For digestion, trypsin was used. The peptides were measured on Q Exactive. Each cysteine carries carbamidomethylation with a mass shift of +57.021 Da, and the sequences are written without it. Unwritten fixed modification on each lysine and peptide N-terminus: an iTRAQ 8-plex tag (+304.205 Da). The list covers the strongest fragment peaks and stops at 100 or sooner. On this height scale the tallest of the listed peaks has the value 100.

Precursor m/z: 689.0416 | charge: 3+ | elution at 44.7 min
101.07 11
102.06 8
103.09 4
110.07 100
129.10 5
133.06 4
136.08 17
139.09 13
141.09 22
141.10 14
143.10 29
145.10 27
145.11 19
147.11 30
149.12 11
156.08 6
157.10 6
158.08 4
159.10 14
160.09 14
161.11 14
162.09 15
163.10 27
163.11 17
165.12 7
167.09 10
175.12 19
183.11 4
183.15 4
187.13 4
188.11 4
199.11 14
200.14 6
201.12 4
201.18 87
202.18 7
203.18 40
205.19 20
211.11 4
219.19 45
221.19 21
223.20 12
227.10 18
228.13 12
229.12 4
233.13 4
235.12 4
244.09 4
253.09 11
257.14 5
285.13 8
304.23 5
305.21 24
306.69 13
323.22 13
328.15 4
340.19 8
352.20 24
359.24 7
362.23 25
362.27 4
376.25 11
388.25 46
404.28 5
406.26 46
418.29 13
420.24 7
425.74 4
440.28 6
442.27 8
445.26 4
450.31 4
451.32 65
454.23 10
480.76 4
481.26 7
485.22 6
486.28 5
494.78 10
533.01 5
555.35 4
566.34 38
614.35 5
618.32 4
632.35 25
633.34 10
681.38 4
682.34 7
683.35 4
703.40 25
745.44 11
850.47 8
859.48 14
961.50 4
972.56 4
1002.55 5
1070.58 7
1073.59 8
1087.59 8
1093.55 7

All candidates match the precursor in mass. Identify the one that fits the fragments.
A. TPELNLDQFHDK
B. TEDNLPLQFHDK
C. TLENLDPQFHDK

A, TPELNLDQFHDK. For the b and y ions, the match counts are 13 for A, 8 for B and 8 for C.

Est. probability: 99%
Assigned peaks: 101.07: immonium Q | 102.06: immonium E | 110.07: immonium H | 305.21: tag ion | 340.19: internal PEL | 352.20: y3++ | 406.26: b1+ | 425.74: y4++ | 451.32: y1+ | 480.76: y5-H2O++ | 481.26: y5-NH3++ | 566.34: y2+ | 614.35: b3-H2O+ | 632.35: b3+ | 682.34: internal PELNLD | 703.40: y3+ | 745.44: b4+ | 850.47: y4+ | 859.48: b5+ | 961.50: y5-NH3+ | 972.56: b6+ | 1087.59: b7+ | 1093.55: y6+